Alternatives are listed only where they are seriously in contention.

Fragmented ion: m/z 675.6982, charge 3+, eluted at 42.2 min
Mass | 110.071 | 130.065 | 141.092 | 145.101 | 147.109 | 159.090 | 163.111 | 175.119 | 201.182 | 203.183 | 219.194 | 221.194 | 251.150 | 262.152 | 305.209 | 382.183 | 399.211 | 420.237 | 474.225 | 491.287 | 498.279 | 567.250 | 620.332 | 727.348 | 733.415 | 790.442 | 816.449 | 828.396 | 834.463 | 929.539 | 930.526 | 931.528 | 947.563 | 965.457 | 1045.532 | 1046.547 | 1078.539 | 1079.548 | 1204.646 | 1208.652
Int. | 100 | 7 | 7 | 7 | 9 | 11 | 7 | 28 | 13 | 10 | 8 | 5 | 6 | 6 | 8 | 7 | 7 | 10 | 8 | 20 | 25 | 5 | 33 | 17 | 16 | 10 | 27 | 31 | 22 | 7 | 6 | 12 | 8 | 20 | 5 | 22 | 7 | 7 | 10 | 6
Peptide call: [iTRAQ8plex]-WELTILHTNDVHSR
Chance of being right: 99%
Modified residues: an iTRAQ 8-plex tag on the N-terminus | Chemical formula: C83[13C]7H141N26[15N]O26 | Calculated mass: 2024.0746 Da | Precursor error: -0.9 ppm | Matched intensity: 71% | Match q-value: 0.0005 | Precursor neutral mass: 2024.073 Da | Order not shown by the fragments: N9-D10
Ions assigned:
mz,ion
175.119,y1 +R
262.152,y2 +S
399.211,y3 +H
498.279,y4 +V
727.348,y6 +ND
828.396,y7 +T
965.457,y8 +H
1078.539,y9 +L
491.287,b1 +[iTRAQ8plex]-W
620.332,b2 +E
733.415,b3 +L
834.463,b4 +T
947.563,b5 +I
382.183,y3-NH3
474.225,y8-H2O++
816.449,b4-H2O
929.539,b5-H2O
251.150,internal-LH
110.071,immonium H
159.090,immonium W
1079.548,y9 M+1

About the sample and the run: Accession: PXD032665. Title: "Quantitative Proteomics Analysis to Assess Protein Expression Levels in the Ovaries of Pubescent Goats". Sample from Capra hircus. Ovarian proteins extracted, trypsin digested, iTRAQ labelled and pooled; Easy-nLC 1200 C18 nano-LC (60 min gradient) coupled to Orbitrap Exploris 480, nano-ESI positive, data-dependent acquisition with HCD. Sample conditions: strain: Anhui white goat; material: ovary; itraq mix: prepubertal and pubertal ovaries. The sample was digested using trypsin.